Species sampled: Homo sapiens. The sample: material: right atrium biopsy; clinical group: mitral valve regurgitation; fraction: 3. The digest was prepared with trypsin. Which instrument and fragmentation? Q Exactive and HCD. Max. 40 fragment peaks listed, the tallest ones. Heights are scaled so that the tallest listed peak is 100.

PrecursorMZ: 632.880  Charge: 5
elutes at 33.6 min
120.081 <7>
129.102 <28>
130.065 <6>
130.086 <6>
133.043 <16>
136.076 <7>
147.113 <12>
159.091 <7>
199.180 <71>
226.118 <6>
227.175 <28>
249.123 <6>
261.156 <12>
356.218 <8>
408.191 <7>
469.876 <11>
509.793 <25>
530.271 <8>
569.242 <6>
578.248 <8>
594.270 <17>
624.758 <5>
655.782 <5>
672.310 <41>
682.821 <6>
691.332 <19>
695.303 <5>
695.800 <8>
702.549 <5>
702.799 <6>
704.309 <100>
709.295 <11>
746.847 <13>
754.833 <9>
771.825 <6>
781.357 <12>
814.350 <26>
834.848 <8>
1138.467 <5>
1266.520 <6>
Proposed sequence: LIEFYKHESC(cam)GQC(cam)TPC(cam)REGVDWM(ox)NK
Match probability: 0.99
Also possible: nothing close
Monoisotopic mass: 3159.3671 Da
Cleavages seen: 12 of 24
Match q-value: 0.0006
Protein's organism: Homo sapiens
Observed mass: 3159.364 Da
Annotated peaks: 704.309 is y11++, 199.180 is a2, 672.310 is y11-CH4SO++, 227.175 is b2, 129.102 is y1-H2O, 594.270 is y4, 133.043 is immonium C(cam), 746.847 is b12++, 261.156 is y2, 147.113 is y1, 469.876 is y11+++, 709.295 is y5, 754.833 is y12++, 356.218 is b3, 530.271 is y4-CH4SO, 695.800 is y11-NH3++, 834.848 is y13++, 159.091 is immonium W, 408.191 is y3, 136.076 is immonium Y, 120.081 is immonium F, 130.086 is y1-NH3, 682.821 is b11++, 695.303 is y11-H2O++, 655.782 is y10++